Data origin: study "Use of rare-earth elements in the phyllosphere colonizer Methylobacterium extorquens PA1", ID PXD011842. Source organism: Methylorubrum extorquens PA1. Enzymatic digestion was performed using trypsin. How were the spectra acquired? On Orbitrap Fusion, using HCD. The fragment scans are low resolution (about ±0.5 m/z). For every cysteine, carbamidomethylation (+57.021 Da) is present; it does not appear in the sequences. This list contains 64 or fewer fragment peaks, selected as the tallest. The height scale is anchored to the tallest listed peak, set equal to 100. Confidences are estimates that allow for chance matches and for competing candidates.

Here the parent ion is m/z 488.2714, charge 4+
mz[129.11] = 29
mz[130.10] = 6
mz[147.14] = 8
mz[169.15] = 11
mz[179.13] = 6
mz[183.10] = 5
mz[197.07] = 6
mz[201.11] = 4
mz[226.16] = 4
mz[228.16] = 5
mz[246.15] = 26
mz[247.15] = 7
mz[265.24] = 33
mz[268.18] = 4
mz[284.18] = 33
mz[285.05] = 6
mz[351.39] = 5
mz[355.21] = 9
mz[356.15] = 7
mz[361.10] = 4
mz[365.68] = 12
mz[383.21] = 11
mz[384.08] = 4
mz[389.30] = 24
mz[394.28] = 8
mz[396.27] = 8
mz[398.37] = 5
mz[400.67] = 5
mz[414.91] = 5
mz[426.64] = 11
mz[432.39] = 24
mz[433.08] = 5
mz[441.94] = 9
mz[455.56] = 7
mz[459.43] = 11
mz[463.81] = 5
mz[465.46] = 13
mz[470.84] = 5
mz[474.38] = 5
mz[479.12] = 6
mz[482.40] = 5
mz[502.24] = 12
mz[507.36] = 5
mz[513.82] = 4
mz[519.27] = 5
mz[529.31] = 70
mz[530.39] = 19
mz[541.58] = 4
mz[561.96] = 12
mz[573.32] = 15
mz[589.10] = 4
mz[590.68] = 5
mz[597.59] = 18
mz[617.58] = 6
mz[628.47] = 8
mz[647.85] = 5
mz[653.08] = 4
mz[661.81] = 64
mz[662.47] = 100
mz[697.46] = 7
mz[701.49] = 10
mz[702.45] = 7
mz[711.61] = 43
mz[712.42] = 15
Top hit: SREEAKPKPVAEVPADVK
Match probability: 0.99
Modifications: none; Molecular formula: C85H144N24O28; Precursor error: -0.9 ppm; Backbone bonds with an ion: 10 of 17; Protein: Large-conductance mechanosensitive channel (mscL, A9W5W6); Protein positions: 110-127; Precursor neutral mass: 1949.056 Da
Peaks accounted for: 529.31 is y5, 661.81 is b12++, 711.61 is b13++, 265.24 is y5++, 129.11 is y1-H2O, 246.15 is y2, 432.39 is y4, 530.39 is y5 M+1, 597.59 is b11++, 573.32 is b5, 502.24 is b4, 561.96 is b10++, 701.49 is b6, 355.21 is b3-H2O, 441.94 is b12+++, 147.14 is y1, 628.47 is y6, 228.16 is y2-H2O, 226.16 is b2-H2O